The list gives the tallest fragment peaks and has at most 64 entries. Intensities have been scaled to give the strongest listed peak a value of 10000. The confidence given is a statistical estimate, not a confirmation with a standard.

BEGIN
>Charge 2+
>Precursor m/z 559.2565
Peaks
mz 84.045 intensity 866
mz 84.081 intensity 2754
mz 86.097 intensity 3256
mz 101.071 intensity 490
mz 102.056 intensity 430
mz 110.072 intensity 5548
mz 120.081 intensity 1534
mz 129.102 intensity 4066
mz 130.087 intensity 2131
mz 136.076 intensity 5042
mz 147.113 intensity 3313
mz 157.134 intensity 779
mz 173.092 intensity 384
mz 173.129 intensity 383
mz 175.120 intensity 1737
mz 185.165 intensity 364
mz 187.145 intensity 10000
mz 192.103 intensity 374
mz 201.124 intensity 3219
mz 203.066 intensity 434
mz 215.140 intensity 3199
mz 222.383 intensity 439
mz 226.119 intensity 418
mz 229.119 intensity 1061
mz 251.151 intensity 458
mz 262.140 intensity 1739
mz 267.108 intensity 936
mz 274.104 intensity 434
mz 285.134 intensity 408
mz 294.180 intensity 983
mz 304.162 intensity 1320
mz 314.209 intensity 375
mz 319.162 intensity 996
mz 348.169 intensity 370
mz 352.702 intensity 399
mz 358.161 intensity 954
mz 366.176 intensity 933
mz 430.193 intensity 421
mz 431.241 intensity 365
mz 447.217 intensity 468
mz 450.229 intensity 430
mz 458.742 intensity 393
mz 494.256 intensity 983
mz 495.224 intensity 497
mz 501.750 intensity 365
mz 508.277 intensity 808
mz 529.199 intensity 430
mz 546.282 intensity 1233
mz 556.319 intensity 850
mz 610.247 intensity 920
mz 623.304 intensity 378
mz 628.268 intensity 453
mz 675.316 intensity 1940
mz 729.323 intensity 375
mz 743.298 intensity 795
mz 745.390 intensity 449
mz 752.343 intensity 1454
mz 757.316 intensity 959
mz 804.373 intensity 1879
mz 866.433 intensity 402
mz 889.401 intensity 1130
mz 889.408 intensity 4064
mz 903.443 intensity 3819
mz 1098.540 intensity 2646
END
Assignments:
147.113 → y1
262.140 → y2
508.277 → y4
623.304 → y5
752.343 → y6
889.408 → y7
501.750 → y8++
229.119 → b2
366.176 → b3
495.224 → b4
610.247 → b5
757.316 → b6
129.102 → y1-H2O
130.087 → y1-NH3
348.169 → b3-H2O
201.124 → a2
729.323 → a6
84.045 → imm. E-H2O
84.081 → imm. K-NH3
86.097 → imm. L/I
102.056 → imm. E
110.072 → imm. H
120.081 → imm. F
Peptide: DIHEDFVDK
Estimated confidence: highly likely, 90%
Also possible: none
Modifications: none
Molecular formula: C49H72N12O18
Mass error: -9.2 ppm
Intensity explained: 45%
Cleavages seen: 8 of 8
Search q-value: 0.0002
From protein: Squalene synthase (SMACR_07413, A0A8S8ZKQ9)
Precursor neutral mass: 1116.498 Da
Order taken from the database: none

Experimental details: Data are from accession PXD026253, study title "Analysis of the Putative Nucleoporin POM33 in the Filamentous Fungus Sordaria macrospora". Taxon: Sordaria macrospora. Conditions of this sample: material: mycelium; medium: biomalt maize medium (BMM), liquid; time: 3 days growth; extract: anti-TagRFP-T pulldown, in-gel tryptic digest. The proteins were cleaved with trypsin. Spectrometer: Q Exactive HF. Processing: isotope clusters collapsed and converted to charge 1; other peaks left as measured.